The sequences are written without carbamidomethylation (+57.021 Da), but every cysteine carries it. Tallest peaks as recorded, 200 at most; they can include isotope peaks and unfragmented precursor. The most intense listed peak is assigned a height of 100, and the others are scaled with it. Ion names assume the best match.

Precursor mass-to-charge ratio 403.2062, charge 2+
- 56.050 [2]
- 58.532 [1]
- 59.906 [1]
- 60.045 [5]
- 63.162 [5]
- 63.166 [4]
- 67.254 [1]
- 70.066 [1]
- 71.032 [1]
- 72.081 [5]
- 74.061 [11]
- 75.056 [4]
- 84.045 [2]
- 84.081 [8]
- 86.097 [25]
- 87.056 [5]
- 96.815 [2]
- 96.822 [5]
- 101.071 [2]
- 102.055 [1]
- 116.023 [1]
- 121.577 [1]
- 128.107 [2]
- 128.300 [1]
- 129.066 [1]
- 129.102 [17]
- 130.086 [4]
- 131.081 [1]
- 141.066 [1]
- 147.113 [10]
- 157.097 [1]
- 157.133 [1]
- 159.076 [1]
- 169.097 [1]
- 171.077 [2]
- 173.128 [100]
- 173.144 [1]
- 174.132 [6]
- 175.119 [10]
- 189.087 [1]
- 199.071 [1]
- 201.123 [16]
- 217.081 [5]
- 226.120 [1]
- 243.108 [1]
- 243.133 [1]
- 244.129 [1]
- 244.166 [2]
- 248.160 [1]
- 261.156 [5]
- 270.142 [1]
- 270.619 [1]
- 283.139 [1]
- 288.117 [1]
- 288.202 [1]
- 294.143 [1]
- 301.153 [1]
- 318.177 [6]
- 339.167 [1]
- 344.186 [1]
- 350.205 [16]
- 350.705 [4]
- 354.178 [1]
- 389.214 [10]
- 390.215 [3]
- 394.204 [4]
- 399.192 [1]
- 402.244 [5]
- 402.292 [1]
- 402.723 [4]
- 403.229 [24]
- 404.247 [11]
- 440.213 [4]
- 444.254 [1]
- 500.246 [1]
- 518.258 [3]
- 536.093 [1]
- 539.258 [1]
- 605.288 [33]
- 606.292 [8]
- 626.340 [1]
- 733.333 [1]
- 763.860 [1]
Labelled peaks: y1 (147.113), y2 (261.156), y3 (318.177), y4 (389.214), y5 (518.258), y6 (605.288), b2 (201.123), y1-H2O (129.102), y1-NH3 (130.086), y2-NH3 (244.129), y3-NH3 (301.153), y5-H2O (500.246), y6-H2O++ (294.143), b3-H2O (270.142), b4-H2O (399.192), a1 (60.045), a2 (173.128), precursor-H2O++ (394.204), int. AG-CO (101.071), int. AG (129.066), int. SE-CO (189.087), int. SE-H2O (199.071), int. SE (217.081), int. AGN (243.108), int. SEA (288.117), immonium E-H2O (84.045), immonium K-NH3 (84.081), immonium L/I (86.097), immonium N (87.056), immonium E (102.055), a2 M+1 (174.132), y4 M+1 (390.215), y6 M+1 (606.292)
Top hit: SLSEAGNK
Estimated probability: 0.99
Mods: none; Formula: C32H56N10O14; Precursor error: +0.1 ppm; Share of listed intensity explained: 66%; Bonds covered: 6 of 7; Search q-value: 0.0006

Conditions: Enzyme used for proteolysis: trypsin. Instrument used: Q Exactive. Fragmentation used: HCD.